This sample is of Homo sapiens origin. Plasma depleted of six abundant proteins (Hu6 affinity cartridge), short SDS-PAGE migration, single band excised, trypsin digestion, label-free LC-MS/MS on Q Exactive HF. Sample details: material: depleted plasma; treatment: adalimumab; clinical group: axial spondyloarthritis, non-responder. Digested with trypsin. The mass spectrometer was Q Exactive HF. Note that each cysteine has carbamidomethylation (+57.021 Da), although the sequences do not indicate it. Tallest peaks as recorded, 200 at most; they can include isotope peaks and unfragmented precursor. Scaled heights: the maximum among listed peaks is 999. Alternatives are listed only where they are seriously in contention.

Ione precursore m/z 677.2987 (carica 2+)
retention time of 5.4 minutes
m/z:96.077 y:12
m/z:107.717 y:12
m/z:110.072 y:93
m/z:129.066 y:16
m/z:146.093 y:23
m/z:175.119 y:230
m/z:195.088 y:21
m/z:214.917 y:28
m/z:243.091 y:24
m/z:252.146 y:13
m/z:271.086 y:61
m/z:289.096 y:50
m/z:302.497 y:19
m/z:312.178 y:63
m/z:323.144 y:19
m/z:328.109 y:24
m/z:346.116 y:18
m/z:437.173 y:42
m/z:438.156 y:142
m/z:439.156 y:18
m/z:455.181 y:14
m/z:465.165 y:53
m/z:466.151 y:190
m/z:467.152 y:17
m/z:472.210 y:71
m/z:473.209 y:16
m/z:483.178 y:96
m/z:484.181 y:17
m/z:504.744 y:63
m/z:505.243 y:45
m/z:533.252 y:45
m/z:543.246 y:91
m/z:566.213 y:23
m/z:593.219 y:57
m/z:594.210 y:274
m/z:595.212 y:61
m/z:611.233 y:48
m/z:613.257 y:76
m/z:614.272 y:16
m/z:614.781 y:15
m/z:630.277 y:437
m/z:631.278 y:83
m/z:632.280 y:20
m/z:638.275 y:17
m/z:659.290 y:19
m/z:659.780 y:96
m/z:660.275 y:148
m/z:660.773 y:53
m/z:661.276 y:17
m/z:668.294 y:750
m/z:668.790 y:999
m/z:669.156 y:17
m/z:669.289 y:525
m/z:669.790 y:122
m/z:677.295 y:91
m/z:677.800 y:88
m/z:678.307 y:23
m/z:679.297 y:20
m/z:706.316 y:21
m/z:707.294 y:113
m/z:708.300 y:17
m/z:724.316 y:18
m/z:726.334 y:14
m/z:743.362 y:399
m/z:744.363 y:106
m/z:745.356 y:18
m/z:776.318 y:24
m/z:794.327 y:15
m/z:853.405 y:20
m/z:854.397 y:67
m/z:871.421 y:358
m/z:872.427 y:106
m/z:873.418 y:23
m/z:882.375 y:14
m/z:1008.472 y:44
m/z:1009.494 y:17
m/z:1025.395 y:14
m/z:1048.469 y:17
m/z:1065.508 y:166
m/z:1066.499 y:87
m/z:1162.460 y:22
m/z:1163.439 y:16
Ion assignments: 110.072: immonium H, 175.119: y1, 195.088: internal-GH, 271.086: b2-H2O, 289.096: b2, 312.178: y2, 323.144: internal-GHQ, 328.109: b3-H2O, 346.116: b3, 455.181: y3-NH3, 465.165: b4-H2O, 466.151: b4-NH3, 467.152: b4-NH3 isotope, 472.210: y3, 473.209: y3 isotope, 483.178: b4, 484.181: b4 isotope, 504.744: y8++, 505.243: y8++ isotope, 533.252: y9++, 543.246: y4, 593.219: b5-H2O, 594.210: b5-NH3, 595.212: b5-NH3 isotope, 611.233: b5, 630.277: y5, 631.278: y5 isotope, 632.280: y5 2nd isotope, 668.294: precursor-H2O++, 668.790: precursor-NH3++, 669.289: precursor-NH3++ isotope, 669.790: precursor-NH3++ 2nd isotope, 677.295: precursor++, 677.800: precursor++ isotope, 678.307: precursor++ 2nd isotope, 706.316: b6-H2O, 707.294: b6-NH3, 708.300: b6-NH3 isotope, 724.316: b6, 726.334: y6-NH3, 743.362: y6, 744.363: y6 isotope, 794.327: b7-NH3, 853.405: y7-H2O, 854.397: y7-NH3, 871.421: y7, 872.427: y7 isotope, 882.375: b8, 1008.472: y8, 1025.395: b9-NH3, 1048.469: y9-NH3, 1065.508: y9, 1162.460: b10-NH3
Plausible peptides: {"QCGHQISACHR": "99%"}
PTMs: only the fixed ones
Chemical formula: C52H84N22O17S2
Monoisotopic mass: 1352.5826 Da
Precursor error: +0.2 ppm
Explained intensity: 86%
Cleavages seen: 9 of 10
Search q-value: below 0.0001
Neutral mass: 1352.583 Da
Stretches of unproven order: Q1-C2